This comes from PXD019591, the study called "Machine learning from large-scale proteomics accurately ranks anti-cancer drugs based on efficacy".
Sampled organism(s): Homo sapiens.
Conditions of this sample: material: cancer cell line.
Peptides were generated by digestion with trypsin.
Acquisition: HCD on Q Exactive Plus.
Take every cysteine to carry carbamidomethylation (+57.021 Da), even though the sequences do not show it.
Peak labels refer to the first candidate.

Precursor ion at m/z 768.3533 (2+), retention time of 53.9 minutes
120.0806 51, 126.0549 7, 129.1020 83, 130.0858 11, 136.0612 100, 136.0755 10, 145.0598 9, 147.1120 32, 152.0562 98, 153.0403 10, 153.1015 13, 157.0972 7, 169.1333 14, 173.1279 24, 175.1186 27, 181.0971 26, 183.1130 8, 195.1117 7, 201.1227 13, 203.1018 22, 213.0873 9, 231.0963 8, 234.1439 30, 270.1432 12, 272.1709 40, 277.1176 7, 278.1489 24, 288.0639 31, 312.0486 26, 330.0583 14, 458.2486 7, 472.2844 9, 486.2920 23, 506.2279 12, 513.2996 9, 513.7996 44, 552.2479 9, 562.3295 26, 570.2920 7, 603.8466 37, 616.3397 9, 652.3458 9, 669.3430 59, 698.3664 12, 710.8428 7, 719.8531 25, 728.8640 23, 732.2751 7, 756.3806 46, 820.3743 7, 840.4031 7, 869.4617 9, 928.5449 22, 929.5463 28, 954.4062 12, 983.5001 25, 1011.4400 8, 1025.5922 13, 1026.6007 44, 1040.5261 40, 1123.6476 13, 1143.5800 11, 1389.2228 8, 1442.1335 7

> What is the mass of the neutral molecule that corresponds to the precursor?
1534.692 Da, calculated as (m/z − 1.00728) × 2.

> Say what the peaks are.
| m/z | ion |
|---|---|
| 173.1279 | a2 |
| 175.1186 | y1 |
| 183.1130 | b2-H2O |
| 201.1227 | b2 |
| 270.1432 | b3-H3PO4 |
| 272.1709 | y2 |
| 458.2486 | y3 |
| 669.3430 | y5 |
| 756.3806 | y6 |
| 869.4617 | y7 |
| 983.5001 | y8 |
| 1040.5261 | y9 |

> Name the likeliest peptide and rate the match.
1. SLS(ph)QGNLSPNWPR, 90%
2. S(ph)LSQGNLSPNWPR, 5%

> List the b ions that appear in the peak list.
b2.

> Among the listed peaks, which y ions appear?
y1, y2, y3, y5, y6, y7, y8 and y9.

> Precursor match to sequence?
The expected m/z is 768.3538, making the error -0.6 ppm.